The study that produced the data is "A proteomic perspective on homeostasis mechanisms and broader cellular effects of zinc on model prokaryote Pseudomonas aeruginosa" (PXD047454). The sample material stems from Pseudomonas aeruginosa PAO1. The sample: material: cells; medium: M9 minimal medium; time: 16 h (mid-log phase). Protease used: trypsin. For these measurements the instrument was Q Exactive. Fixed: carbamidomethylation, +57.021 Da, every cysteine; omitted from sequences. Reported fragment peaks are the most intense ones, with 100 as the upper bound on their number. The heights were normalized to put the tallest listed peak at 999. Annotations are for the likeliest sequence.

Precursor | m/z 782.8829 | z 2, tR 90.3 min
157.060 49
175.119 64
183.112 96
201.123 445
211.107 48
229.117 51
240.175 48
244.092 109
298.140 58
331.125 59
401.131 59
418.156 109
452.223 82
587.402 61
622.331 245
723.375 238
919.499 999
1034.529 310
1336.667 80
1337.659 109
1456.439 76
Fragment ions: {"175.119": "y1", "452.223": "y3", "622.331": "y5", "723.375": "y6", "919.499": "y8", "1034.529": "y9", "1336.667": "y12", "229.117": "b2", "211.107": "b2-H2O", "298.140": "b3-H2O", "201.123": "a2", "244.092": "internal-QD", "331.125": "internal-SQD", "418.156": "internal-SSQD", "1337.659": "y12+i"}
Possible sequences:
1. EVSSQDPVTGLYNR (near certain)
Monoisotopic mass: 1563.7529 Da | Share of listed intensity explained: 89% | Cleavages seen: 7 of 13 | Protein match: FimX (fimX, Q9HUK6) | Position in protein: 265-278 | Measured neutral mass: 1563.751 Da